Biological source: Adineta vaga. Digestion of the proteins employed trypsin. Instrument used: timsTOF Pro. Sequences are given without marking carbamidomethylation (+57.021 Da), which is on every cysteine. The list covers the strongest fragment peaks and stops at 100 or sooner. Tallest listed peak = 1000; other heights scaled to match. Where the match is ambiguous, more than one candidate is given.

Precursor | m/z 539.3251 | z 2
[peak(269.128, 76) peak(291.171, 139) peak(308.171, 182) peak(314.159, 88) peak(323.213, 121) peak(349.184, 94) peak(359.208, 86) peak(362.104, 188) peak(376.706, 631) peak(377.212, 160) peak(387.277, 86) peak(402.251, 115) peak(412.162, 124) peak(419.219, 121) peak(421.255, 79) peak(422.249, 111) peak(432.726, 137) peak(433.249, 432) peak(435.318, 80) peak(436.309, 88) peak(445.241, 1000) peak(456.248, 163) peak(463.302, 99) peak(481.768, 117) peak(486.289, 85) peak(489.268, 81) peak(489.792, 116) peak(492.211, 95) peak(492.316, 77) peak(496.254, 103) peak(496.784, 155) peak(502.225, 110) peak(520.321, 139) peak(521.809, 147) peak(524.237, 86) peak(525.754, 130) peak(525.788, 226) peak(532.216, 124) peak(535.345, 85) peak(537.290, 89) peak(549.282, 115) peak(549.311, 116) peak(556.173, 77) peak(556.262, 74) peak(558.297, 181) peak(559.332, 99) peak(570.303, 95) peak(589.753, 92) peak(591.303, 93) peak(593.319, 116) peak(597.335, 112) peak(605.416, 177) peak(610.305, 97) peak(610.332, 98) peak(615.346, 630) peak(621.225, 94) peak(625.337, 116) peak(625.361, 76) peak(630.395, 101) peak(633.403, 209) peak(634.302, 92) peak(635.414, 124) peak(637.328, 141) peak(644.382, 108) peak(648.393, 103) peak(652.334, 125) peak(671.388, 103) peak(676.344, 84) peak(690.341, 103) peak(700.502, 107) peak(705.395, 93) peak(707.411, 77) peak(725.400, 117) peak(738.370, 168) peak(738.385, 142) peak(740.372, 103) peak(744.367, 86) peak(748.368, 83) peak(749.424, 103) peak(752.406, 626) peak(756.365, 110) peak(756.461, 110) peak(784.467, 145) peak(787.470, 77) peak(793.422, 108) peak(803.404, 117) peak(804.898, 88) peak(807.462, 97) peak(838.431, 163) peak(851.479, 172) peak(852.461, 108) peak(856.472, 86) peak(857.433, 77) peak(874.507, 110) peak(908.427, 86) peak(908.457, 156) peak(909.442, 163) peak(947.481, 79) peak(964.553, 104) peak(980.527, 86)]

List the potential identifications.
VLLHGIPGSGK 0.99

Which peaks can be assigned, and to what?
445.241 = y5+, 376.706 = y8++, 615.346 = y7+, 752.406 = y8+, 433.249 = y9++, 633.403 = b6+, 308.171 = y7++, 605.416 = a6+, 291.171 = y3+, 520.321 = b5+, 489.792 = y10++, 597.335 = y7-H2O+, 874.507 = b9+, 463.302 = b4+, 421.255 = internal-LLHG, 787.470 = b8+

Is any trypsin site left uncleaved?
The peptide contains none.

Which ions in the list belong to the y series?
y3, y5, y7, y8, y9 and y10.